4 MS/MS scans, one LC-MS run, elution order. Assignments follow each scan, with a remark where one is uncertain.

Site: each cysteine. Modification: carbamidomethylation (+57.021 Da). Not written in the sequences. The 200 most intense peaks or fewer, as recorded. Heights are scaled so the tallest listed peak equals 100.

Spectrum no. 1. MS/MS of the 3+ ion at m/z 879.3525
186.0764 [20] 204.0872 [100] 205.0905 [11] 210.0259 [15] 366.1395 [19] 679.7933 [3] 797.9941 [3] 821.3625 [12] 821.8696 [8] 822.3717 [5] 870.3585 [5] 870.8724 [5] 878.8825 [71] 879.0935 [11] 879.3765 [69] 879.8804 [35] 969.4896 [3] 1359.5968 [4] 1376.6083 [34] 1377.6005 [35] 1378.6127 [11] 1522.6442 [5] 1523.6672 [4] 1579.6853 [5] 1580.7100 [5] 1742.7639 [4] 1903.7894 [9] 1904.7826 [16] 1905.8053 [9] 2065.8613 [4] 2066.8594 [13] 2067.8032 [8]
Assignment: not identified

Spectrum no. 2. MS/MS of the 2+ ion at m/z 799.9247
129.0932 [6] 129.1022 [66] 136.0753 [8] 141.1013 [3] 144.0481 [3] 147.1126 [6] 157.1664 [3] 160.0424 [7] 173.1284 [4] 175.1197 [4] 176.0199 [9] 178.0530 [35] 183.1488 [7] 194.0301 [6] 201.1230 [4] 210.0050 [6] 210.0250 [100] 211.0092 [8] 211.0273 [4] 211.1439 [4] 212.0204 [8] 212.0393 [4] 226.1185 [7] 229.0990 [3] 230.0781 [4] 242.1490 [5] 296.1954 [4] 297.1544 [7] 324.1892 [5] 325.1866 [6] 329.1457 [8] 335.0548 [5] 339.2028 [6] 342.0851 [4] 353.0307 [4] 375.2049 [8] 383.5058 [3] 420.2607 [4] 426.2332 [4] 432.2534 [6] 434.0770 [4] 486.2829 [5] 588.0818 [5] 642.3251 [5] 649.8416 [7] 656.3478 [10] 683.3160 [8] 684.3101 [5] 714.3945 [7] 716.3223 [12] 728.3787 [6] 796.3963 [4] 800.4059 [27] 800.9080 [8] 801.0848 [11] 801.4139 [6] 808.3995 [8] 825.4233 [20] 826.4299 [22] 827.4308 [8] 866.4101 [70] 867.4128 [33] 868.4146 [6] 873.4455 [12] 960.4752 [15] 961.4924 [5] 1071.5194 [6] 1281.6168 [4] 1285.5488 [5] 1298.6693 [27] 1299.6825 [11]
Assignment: no confident match

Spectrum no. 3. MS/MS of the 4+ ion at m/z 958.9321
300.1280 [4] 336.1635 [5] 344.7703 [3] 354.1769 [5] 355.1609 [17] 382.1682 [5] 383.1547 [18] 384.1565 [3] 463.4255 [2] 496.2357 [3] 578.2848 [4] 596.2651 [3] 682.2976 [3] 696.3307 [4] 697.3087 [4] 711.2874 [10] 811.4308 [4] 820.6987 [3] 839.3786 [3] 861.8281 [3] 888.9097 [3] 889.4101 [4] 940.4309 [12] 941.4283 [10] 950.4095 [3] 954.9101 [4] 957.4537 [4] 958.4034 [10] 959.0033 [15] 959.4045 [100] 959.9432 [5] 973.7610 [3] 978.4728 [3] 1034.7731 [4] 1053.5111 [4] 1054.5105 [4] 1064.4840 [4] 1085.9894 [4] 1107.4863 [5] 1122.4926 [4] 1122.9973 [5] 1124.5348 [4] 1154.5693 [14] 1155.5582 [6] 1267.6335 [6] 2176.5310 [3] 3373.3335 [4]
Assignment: not identified

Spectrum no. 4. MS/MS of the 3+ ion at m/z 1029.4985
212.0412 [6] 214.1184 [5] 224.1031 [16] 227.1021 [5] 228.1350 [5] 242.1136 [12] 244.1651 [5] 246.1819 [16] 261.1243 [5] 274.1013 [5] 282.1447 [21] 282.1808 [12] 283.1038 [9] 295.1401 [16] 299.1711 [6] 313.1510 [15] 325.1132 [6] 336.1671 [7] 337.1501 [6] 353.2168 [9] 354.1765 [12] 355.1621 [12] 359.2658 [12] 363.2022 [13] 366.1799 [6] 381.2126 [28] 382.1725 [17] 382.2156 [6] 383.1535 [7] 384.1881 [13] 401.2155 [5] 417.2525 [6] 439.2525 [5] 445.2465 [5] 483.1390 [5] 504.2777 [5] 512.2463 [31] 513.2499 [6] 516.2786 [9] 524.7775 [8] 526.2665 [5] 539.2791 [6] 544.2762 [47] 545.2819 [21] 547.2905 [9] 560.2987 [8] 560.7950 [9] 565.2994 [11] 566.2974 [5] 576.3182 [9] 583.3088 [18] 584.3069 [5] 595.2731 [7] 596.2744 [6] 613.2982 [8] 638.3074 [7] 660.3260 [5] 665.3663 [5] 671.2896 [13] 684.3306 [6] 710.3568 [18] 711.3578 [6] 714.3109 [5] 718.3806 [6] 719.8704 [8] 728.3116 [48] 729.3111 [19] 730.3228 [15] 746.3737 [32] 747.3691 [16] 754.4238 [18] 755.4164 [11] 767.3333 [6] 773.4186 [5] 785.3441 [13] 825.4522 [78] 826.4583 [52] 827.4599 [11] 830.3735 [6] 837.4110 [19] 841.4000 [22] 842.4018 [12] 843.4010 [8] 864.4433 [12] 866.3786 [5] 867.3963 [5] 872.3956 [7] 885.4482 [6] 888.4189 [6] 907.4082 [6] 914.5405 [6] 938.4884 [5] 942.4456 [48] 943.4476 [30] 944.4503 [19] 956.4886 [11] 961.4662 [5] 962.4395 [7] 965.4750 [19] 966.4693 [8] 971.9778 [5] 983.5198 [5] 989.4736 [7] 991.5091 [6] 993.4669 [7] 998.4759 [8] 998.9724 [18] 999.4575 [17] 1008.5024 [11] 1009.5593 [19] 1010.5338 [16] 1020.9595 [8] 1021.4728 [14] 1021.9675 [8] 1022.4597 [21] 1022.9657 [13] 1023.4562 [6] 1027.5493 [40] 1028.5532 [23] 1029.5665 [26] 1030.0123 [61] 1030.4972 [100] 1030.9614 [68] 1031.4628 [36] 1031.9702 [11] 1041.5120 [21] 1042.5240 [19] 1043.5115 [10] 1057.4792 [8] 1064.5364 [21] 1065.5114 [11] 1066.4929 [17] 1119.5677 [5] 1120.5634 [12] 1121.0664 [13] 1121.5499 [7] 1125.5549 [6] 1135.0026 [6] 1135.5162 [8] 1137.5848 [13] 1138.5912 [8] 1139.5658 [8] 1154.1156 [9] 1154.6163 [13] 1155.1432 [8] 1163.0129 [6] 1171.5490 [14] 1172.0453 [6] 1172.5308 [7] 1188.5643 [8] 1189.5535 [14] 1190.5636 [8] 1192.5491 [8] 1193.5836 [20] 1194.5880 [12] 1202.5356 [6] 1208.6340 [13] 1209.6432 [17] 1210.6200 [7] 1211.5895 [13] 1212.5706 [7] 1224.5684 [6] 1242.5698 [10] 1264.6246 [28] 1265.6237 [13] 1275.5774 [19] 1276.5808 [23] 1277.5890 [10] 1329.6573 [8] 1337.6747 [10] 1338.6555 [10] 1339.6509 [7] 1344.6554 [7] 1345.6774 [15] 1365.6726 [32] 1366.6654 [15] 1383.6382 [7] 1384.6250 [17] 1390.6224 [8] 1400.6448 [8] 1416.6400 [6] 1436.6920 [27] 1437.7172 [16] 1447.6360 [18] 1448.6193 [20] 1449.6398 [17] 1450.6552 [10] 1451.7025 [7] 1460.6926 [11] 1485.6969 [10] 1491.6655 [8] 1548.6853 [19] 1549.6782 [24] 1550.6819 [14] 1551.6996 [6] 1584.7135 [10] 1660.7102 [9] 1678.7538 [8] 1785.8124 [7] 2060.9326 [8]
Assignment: none found

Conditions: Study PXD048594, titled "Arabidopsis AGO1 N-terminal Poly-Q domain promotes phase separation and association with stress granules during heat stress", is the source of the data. The analysed material came from Arabidopsis thaliana. The sample: material: seedlings, GFP immunoprecipitate. The sample was digested using trypsin. MS instrument: Q Exactive Plus.